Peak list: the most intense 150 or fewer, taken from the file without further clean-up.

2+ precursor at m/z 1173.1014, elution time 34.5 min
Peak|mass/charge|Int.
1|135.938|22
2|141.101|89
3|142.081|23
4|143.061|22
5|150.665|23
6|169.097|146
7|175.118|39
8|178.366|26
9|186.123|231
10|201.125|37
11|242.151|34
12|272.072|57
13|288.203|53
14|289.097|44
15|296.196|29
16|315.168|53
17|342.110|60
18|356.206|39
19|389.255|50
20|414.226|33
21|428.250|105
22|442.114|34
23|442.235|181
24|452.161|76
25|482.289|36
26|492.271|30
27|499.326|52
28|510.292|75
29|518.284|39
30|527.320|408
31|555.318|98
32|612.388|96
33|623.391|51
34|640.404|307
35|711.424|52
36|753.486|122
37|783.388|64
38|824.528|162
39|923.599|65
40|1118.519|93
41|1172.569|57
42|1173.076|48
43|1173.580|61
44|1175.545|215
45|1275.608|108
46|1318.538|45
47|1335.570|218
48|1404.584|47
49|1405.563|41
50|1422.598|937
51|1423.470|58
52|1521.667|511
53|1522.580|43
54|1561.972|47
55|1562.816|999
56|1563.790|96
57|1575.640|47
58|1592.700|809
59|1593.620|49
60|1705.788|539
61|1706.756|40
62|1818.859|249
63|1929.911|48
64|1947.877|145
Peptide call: (+57.02)-LVKEIIAVSC(+57.02)GPSQC(+57.02)QETIR [weak]; or LVK(+57.02)EIIAVSC(+57.02)GPSQC(+57.02)QETIR [very weak]
Too few site-determining ions to place the modification firmly.
Ion assignments under the best match: y1 at 175.12, y2 at 288.20, int QC(+57.02) at 289.10, y3 at 389.26, b4-NH3 at 510.29, y4 at 518.28, b4 at 527.32, b5 at 640.40, b6 at 753.49, b7 at 824.53, b8 at 923.60, y9 at 1118.52, y10 at 1175.55, y11-NH3 at 1318.54, y11 at 1335.57, y12-H2O at 1404.58, y12-NH3 at 1405.56, y12 at 1422.60, y13 at 1521.67, y14 at 1592.70, y15 at 1705.79, y16 at 1818.86, y17-H2O at 1929.91, y17 at 1947.88

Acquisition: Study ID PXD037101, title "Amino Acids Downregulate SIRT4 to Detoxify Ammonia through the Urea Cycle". The sample derives from Mus musculus. Conditions of this sample: material: liver; extract: carbamyl-lysine peptide immunoenrichment. Protease: trypsin. The spectra come from Orbitrap Fusion Lumos, and fragmentation was by HCD.